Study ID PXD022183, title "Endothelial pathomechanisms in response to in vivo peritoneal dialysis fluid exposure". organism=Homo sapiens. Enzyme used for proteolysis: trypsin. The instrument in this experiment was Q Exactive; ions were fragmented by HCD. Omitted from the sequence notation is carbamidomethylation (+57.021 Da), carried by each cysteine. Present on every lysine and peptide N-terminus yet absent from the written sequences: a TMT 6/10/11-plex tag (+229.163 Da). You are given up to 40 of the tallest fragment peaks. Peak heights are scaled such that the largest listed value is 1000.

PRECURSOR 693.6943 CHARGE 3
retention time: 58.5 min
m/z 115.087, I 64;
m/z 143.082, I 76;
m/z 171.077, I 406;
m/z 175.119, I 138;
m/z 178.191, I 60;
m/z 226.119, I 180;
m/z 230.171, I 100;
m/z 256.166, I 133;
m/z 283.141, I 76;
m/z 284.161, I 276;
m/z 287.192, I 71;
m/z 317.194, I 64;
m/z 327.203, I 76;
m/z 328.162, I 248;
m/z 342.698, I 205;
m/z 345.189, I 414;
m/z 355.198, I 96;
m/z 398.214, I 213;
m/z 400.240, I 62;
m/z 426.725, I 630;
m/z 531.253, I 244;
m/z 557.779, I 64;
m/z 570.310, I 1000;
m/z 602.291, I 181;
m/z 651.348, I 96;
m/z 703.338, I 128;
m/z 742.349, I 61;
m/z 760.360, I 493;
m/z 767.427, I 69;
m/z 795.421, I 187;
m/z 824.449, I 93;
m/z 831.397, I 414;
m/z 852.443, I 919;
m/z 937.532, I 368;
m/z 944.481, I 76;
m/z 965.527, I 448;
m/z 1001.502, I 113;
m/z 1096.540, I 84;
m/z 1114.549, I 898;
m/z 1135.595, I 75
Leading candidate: GP(ox)P(ox)GPQGLP(ox)GLAGTAGEP(ox)GR
How sure: likely, 75%
Also possible: none of these (unlikely, 25%)
Precursor neutral mass: 2078.061 Da
Fragment assignments: 175.119 y1, 345.189 y3, 531.253 y5, 602.291 y6, 703.338 y7, 760.360 y8, 831.397 y9, 944.481 y10, 1001.502 y11, 1114.549 y12, 557.779 y12^2+, 287.192 b1, 400.240 b2, 570.310 b4, 795.421 b6, 852.443 b7, 965.527 b8, 1135.595 b10, 328.162 y3-NH3, 742.349 y8-H2O, 1096.540 y12-H2O, 767.427 a6, 824.449 a7, 937.532 a8, 143.082 internal P(ox)G-CO, 171.077 internal P(ox)G, 226.119 internal PQ, 283.141 internal GPQ, 284.161 internal GLP(ox), 355.198 internal P(ox)GLA, 230.171 intact tag